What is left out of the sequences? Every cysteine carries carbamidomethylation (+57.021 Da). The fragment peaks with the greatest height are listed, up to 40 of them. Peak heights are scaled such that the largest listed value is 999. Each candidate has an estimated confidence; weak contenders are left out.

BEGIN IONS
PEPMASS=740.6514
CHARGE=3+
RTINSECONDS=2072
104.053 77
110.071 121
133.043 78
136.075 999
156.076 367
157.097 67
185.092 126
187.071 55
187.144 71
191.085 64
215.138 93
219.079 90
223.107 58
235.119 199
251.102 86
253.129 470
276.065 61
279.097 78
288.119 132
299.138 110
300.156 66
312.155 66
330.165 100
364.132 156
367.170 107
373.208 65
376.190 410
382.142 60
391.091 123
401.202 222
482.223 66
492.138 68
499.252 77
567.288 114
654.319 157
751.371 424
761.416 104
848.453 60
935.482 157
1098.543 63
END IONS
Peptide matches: {"LTDAIDATCDDYDPSSINPH": "90%"}
Modifications: only the fixed ones
Formula: C92H138N24O38S
Monoisotopic mass: 2218.9325 Da
Intensity explained: 82%
Bonds covered: 9 of 19
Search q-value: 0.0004
Observed mass: 2218.932 Da
Termini: one end was not made by the enzyme
Order not shown by the fragments: L1-T2, I5-D13, S16-I17
Peak assignments:
136.08: immonium Y
253.13: y2
751.37: y7
376.19: y7++
156.08: y1
401.20: b4
235.12: y2-H2O
654.32: y6
288.12: internal TDA
185.09: internal PS
391.09: internal CDD
110.07: immonium H
567.29: y5
367.17: y3
330.17: b3
215.14: b2
251.10: internal DY-CO
133.04: immonium C(cam)
279.10: internal DY
499.25: internal PSSIN
187.14: a2
492.14: internal TCDD
157.10: internal PS-CO
300.16: internal DAI
312.16: b3-H2O
373.21: a4
276.07: internal CD
187.07: internal DA

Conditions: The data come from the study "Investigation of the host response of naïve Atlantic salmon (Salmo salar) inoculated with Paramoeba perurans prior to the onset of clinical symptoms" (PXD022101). Sample from Salmo salar. The digestion used trypsin. Fragmentation by HCD; spectra measured on Q Exactive.